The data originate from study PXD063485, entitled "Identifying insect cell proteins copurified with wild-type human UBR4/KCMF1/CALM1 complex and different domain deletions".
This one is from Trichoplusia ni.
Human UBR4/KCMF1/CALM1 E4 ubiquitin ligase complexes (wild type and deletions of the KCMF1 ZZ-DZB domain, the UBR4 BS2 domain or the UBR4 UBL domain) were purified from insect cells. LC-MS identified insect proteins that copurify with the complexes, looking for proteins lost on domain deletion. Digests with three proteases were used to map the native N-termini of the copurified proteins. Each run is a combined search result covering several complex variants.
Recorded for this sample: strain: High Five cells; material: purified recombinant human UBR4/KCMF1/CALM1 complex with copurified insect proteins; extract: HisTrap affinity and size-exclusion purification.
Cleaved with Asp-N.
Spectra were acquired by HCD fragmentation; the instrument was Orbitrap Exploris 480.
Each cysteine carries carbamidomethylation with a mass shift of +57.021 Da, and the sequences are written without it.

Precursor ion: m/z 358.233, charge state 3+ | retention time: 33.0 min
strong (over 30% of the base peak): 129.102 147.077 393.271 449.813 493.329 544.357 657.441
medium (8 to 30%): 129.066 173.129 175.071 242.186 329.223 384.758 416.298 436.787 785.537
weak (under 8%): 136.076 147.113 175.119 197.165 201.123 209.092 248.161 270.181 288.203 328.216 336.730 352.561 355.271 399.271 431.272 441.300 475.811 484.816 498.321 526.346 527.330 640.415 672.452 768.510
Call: SSLKLQKRL
Est. probability: 0.99
Explained intensity: 72%; Backbone bonds with an ion: 7 of 8; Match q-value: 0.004; Protein: Ribosomal protein L19 (LOC113496638, A0A7E5VTX2); Residues: 2-10; Measured neutral mass: 1071.677 Da; Peptide ends: one end was not made by the enzyme; Residues the ladder does not order: R8-L9
Peaks accounted for: 657.44 (y5), 393.27 (y6^2), 493.33 (y8^2), 544.36 (y4), 449.81 (y7^2), 147.08 (a2), 173.13 (internal SL-CO), 785.54 (y6), 416.30 (y3), 384.76 (y6-NH3^2), 175.07 (b2), 242.19 (internal LK), 329.22 (y5^2), 527.33 (y4-NH3), 640.42 (y5-NH3), 484.82 (y8-NH3^2), 288.20 (y2), 201.12 (internal SL), 441.30 (y7-NH3^2), 768.51 (y6-NH3), 355.27 (internal LKL), 399.27 (y3-NH3), 526.35 (y4-H2O), 352.56 (parent-NH3^3)